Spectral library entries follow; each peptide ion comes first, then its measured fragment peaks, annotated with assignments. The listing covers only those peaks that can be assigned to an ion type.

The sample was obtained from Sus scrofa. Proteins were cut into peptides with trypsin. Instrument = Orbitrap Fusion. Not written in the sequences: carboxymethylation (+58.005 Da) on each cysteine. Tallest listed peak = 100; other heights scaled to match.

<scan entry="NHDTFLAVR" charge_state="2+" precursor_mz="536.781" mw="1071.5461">
<mz>110.071 120.081 158.093 175.119 224.115 235.083 252.110 253.094 261.160 274.189 345.227 350.111 356.158 367.139 458.312 470.756 479.762 527.782 528.273 605.381 706.429 803.446 821.456</mz>
<RelativeIntensity>23 5 6 27 8 44 44 8 5 5 11 14 5 9 13 6 29 9 35 19 63 10 100</RelativeIntensity>
<ion>"immonium H" "immonium F" "y1-NH3" "y1" "a2" "b2-NH3" "b2" "int HD" "int FL" "y2" "y3" "b3-NH3" "b6-NH3²⁺" "b3" "y4" "y8-H2O²⁺" "y8²⁺" "p-H2O²⁺" "p-NH3²⁺" "y5" "y6" "y7-H2O" "y7"</ion>
</scan>
Est. probability: 99%